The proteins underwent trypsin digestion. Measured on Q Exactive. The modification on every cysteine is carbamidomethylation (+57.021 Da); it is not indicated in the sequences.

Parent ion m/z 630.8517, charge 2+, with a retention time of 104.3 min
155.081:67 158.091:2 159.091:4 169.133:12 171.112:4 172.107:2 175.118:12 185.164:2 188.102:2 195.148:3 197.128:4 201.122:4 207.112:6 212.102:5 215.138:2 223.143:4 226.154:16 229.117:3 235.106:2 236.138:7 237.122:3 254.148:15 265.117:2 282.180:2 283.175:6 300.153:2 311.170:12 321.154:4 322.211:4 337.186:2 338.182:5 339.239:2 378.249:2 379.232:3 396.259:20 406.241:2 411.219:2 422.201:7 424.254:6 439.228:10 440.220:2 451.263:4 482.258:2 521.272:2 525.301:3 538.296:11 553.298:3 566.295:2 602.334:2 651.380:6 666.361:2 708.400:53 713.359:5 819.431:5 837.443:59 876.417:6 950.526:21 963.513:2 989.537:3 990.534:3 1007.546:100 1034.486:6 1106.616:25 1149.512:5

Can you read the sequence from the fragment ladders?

The precursor at m/z 630.8517, charge 2+, has a neutral mass of 1259.689 Da.

Here is the y series, read from the C-terminus and starting from water plus a proton (19.018):
y1 175.118: +156.100 = R
y2 338.182: +163.064 = Y
y3 439.228: +101.046 = T
y4 538.296: +99.068 = V
y5 651.380: +113.084 = L/I
y6 708.400: +57.020 = G
y7 837.443: +129.043 = E
y8 950.526: +113.083 = L/I
y9 1007.546: +57.020 = G
y10 1106.616: +99.070 = V
From the last y ion to the whole peptide (MH+): 154.08 = a gap consistent with G + P

The b series goes from the N-terminus, and its starting value is a proton (1.007):
b2 155.081: +154.074 = a gap consistent with G + P
b3 254.148: +99.067 = V
b4 311.170: +57.022 = G
b5 424.254: +113.084 = L/I
b6 553.298: +129.044 = E

Sequence with mass gaps: (154.074 Da)VGLEGLVTYR. Mass does not tell L from I, so L stands for either.

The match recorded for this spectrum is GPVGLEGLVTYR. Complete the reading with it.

GP accounts for the 154.074 gap (calc. 154.074).
Total: 1259.687 Da calculated, 1259.689 Da from the precursor.

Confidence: 99%
Annotation: y9 = 1007.546, b2 = 155.081, y7 = 837.443, y6 = 708.400, y10 = 1106.616, y8 = 950.526, a5 = 396.259, a3 = 226.154, b3 = 254.148, b4 = 311.170, y1 = 175.118, int PV-CO = 169.133, y4 = 538.296, y3 = 439.228, b3-H2O = 236.138, y3-NH3 = 422.201, b5 = 424.254, a4 = 283.175, y5 = 651.380, y2 = 338.182, y7-H2O = 819.431, int GL = 171.112, int PV = 197.128, y2-NH3 = 321.154, int VT = 201.122, y9-H2O M+1 = 990.534, b6 = 553.298, y9-H2O = 989.537, a6 = 525.301, int TY-CO = 237.122, int GLE = 300.153, y4-NH3 = 521.272, b5-H2O = 406.241, int TY = 265.117, y1-NH3 = 158.091, y11 2+ = 602.334